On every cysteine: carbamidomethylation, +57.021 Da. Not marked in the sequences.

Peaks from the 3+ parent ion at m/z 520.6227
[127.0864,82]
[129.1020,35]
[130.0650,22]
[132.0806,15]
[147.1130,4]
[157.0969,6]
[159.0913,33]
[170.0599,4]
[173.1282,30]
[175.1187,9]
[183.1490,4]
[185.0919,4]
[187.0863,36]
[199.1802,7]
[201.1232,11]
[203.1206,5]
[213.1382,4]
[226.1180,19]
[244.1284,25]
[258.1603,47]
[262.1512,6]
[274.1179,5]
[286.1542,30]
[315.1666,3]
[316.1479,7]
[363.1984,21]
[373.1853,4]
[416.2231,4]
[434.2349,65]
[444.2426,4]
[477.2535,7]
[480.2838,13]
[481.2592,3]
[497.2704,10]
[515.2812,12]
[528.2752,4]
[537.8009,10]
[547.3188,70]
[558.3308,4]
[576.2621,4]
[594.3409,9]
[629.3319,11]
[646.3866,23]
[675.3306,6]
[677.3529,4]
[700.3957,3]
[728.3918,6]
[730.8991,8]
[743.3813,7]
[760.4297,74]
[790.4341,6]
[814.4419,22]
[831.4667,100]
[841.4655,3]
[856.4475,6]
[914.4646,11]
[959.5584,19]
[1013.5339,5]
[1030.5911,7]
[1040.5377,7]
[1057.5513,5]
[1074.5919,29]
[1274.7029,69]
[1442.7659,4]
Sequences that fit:
1) VWSLDKANVLATSR | very high
Elemental formula: C69H114N20O21 | Precursor error: -0.3 ppm | Bonds covered: 13 of 13 | Stretches of unproven order: none
Ions assigned:
[127.0864,82] "?"
[129.1020,35] "?"
[130.0650,22] "?"
[132.0806,15] "?"
[147.1130,4] "?"
[157.0969,6] "?"
[159.0913,33] "imm. W"
[170.0599,4] "?"
[173.1282,30] "int(SL-CO)"
[175.1187,9] "y_1"
[183.1490,4] "?"
[185.0919,4] "?"
[187.0863,36] "?"
[199.1802,7] "?"
[201.1232,11] "int(SL)"
[203.1206,5] "?"
[213.1382,4] "?"
[226.1180,19] "?"
[244.1284,25] "int(DK)"
[258.1603,47] "a_2"
[262.1512,6] "y_2"
[274.1179,5] "int(WS)"
[286.1542,30] "b_2"
[315.1666,3] "int(DKA)"
[316.1479,7] "int(SLD)"
[363.1984,21] "y_3"
[373.1853,4] "b_3"
[416.2231,4] "y_4-H2O"
[434.2349,65] "y_4"
[444.2426,4] "int(SLDK)"
[477.2535,7] "?"
[480.2838,13] "y_9++"
[481.2592,3] "?"
[497.2704,10] "?"
[515.2812,12] "?"
[528.2752,4] "?"
[537.8009,10] "y_10++"
[547.3188,70] "y_5"
[558.3308,4] "?"
[576.2621,4] "?"
[594.3409,9] "y_11++"
[629.3319,11] "?"
[646.3866,23] "y_6"
[675.3306,6] "?"
[677.3529,4] "?"
[700.3957,3] "?"
[728.3918,6] "?"
[730.8991,8] "y_13++"
[743.3813,7] "?"
[760.4297,74] "y_7"
[790.4341,6] "?"
[814.4419,22] "y_8-NH3"
[831.4667,100] "y_8"
[841.4655,3] "?"
[856.4475,6] "?"
[914.4646,11] "b_8"
[959.5584,19] "y_9"
[1013.5339,5] "b_9"
[1030.5911,7] "?"
[1040.5377,7] "?"
[1057.5513,5] "?"
[1074.5919,29] "y_10"
[1274.7029,69] "y_12"
[1442.7659,4] "y_13-H2O"

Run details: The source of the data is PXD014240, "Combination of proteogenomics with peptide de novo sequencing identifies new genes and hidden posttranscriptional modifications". Sample from Sordaria macrospora. Experimental condition: strain: R19027 (wild type); genotype: wild type; genome: PRJNA391581; material: mycelium; time: 7 days; medium: BMM liquid medium; method: trypsin digestion, pH 8. The peptides result from digestion with trypsin.